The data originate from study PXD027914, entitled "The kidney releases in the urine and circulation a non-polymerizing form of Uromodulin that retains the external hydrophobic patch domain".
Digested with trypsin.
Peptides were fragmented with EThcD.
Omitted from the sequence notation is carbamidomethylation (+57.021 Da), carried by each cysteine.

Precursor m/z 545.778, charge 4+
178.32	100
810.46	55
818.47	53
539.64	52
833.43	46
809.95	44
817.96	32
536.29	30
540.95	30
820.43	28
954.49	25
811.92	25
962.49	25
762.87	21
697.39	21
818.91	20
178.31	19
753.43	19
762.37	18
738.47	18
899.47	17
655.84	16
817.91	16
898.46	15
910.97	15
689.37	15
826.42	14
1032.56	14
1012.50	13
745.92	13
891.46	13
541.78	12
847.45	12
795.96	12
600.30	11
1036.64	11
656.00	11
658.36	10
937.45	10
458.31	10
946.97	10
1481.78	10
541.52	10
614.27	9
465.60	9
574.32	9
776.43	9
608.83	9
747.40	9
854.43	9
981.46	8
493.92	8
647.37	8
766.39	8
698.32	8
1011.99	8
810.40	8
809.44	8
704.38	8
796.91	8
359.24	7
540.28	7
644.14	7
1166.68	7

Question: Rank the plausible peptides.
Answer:
1. VDGELHPSEAVEDKIALSDR	0.99

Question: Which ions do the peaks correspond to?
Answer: 954.49 [c18++]; 762.87 [c14++ iso1]; 818.91 [c15++]; 762.37 [c14++]; 910.97 [c17++]; 1012.50 [c19++ iso1]; 541.78 [parent-NH3++++ iso1]; 656.00 [y18+++]; 658.36 [z6]; 937.45 [b18-NH3++]; 946.97 [z17++]; 541.52 [parent-NH3++++]; 608.83 [y11++]; 854.43 [c16++]; 981.46 [c9]; 698.32 [c13++]; 1011.99 [c19++]; 810.40 [b15++]

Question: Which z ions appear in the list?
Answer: z6 and z17.

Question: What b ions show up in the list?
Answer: b15.